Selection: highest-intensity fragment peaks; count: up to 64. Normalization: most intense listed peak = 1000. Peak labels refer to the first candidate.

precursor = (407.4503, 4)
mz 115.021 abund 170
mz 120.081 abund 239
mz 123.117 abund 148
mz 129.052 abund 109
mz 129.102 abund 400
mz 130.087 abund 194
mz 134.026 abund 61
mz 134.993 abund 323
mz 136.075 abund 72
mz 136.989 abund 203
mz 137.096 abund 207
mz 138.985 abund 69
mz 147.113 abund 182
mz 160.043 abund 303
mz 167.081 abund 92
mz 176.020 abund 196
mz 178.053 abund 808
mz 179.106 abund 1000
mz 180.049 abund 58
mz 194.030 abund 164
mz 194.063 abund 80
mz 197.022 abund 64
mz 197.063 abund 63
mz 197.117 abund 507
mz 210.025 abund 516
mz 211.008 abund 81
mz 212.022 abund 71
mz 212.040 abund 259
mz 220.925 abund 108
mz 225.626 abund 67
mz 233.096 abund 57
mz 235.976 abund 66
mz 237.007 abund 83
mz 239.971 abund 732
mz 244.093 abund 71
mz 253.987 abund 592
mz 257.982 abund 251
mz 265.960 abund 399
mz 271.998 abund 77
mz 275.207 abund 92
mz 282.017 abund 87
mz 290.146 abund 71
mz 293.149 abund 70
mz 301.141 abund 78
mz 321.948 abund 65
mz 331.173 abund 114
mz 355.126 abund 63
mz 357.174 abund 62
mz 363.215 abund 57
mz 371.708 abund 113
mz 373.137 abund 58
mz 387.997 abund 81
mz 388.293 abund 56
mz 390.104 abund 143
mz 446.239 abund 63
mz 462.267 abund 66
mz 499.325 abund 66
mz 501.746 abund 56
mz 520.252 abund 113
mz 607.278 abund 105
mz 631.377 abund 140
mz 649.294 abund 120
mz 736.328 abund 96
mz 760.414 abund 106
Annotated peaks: 147.113 y1; 275.207 y2; 388.293 y3; 631.377 y5; 760.414 y6; 446.239 y7^2; 331.173 b3; 607.278 b5; 736.328 b6; 129.102 y1-H2O; 130.087 y1-NH3; 499.325 y4-NH3; 371.708 y6-H2O^2; 501.746 y8-H2O^2; 120.081 imm F
Best match: SSRFEEMEDQLKK (90%)
Modified residues: none; Theoretical neutral mass: 1625.7719 Da; Cleavages seen: 8 of 12; Source protein: LD29322p (Dmel\CG8507, Q9VH64); Organism: Drosophila melanogaster; Order not shown by the fragments: S1-R3, F4-E5, D9-Q10

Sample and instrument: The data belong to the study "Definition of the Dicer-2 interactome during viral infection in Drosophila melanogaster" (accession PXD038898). Sample: Drosophila melanogaster. The sample: material: whole adult flies; extract: anti-GFP immunoprecipitate. Digest: trypsin. Source instrument: Q Exactive.